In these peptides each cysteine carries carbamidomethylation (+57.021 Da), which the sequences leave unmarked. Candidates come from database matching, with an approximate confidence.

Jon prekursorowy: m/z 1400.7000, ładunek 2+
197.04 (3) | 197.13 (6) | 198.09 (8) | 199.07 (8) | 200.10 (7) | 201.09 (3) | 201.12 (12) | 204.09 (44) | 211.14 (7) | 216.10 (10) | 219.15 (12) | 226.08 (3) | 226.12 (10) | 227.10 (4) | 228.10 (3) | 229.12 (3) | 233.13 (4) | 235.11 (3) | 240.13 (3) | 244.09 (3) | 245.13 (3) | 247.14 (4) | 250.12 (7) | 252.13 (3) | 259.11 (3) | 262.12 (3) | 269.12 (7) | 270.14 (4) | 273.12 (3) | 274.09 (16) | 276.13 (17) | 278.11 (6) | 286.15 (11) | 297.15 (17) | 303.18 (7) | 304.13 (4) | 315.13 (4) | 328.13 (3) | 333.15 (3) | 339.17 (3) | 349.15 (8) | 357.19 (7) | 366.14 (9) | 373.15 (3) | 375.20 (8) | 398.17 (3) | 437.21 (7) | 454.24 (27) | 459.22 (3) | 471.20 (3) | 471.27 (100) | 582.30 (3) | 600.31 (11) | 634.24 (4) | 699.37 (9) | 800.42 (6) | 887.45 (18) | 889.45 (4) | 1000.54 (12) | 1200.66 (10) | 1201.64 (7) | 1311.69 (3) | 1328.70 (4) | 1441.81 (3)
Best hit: VFQSSANYAENFIQSIISTVEPAQR with an M+1 precursor [90%]
PTMs: none | Monoisotopic mass: 2798.3875 Da | Intensity explained: 68% | Species: Homo sapiens | Observed mass: 2799.385 Da (M+1 peak) | Residues whose order the peaks leave open: V1-F2, S4-F12, S15-I16, P22-A23, Q24-R25
Fragment matches: 198.09 is internal QS-H2O, 200.10 is internal AQ, 201.09 is internal AE, 201.12 is internal SI, 216.10 is internal QS, 219.15 is a2, 226.08 is internal EN-H2O, 227.10 is internal EP, 229.12 is internal VE, 235.11 is internal YA, 244.09 is internal EN, 247.14 is b2, 250.12 is internal NY-CO, 262.12 is internal NF, 273.12 is internal SAN, 276.13 is internal FQ, 278.11 is internal NY, 286.15 is y2-NH3, 297.15 is internal PAQ, 303.18 is y2, 315.13 is internal AEN, 349.15 is internal ANY, 357.19 is b3-H2O, 375.20 is b3, 454.24 is y4-NH3, 471.27 is y4, 582.30 is y5-H2O, 600.31 is y5, 699.37 is y6, 800.42 is y7, 887.45 is y8, 1000.54 is y9, 1200.66 is y11, 1311.69 is y12-NH3, 1328.70 is y12, 1441.81 is y13

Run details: The sample was taken from Homo sapiens. The study asks whether protein cargo in exosomes stays ubiquitylated, by profiling the proteome and ubiquitylation sites of human urinary exosomes. Exosome proteins were fractionated and analysed as a total proteome. Ubiquitin-remnant peptides were enriched by immunoprecipitation to map ubiquitylation sites and linkage types. Urinary exosomes isolated from human urine; proteins digested, peptides fractionated for deep proteome analysis; ubiquitin-remnant (K-GG) peptides enriched by immunoprecipitation; LC-MS/MS on Q Exactive. Enzyme: trypsin. Frag. method: HCD.